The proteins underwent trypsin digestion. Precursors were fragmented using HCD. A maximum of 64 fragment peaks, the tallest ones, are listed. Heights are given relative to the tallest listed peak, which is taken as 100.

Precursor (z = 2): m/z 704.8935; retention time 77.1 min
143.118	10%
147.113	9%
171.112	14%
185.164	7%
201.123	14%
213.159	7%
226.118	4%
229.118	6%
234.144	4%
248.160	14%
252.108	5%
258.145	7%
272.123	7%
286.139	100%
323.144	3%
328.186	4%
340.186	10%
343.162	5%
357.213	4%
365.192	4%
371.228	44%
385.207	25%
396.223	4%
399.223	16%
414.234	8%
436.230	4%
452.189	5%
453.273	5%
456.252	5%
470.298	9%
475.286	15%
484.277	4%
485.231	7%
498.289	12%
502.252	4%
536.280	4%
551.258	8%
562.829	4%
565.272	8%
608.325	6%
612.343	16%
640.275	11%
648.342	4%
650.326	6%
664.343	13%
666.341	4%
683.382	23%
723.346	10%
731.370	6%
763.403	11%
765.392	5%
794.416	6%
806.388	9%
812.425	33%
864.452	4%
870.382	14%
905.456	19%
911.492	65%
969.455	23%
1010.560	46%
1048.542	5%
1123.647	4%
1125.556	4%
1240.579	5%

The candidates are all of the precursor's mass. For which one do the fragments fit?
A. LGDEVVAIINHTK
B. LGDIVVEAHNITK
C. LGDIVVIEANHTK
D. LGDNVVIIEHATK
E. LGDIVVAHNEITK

Option B.

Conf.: 0.99
Fragment annotation: [(143.118, "a(2)"), (147.113, "y(1)"), (171.112, "b(2)"), (185.164, "int(IV-CO)"), (201.123, "int(DI-CO)"), (213.159, "int(IV)"), (229.118, "int(DI)"), (248.160, "y(2)"), (252.108, "int(HN)"), (258.145, "a(3)"), (286.139, "b(3)"), (323.144, "int(AHN)"), (328.186, "int(DIV)"), (365.192, "int(HNI)"), (371.228, "a(4)"), (385.207, "int(GDIV)"), (399.223, "b(4)"), (436.230, "int(AHNI)"), (452.189, "int(EAHN)"), (456.252, "y(8)^2"), (470.298, "a(5)"), (475.286, "y(4)"), (498.289, "b(5)"), (612.343, "y(5)"), (683.382, "y(6)"), (794.416, "y(7)-H2O"), (812.425, "y(7)"), (911.492, "y(8)"), (1010.560, "y(9)"), (1048.542, "b(10)"), (1123.647, "y(10)")]
Likely co-fragmented peptide: GLDGVVM[Oxidation]DTSSVSK, charge 2, m/z 705.84; its peaks: y(2) 234.144, b(4) 343.162, y(6) 608.325, y(7) 723.346, y(8) 870.382, y(9) 969.455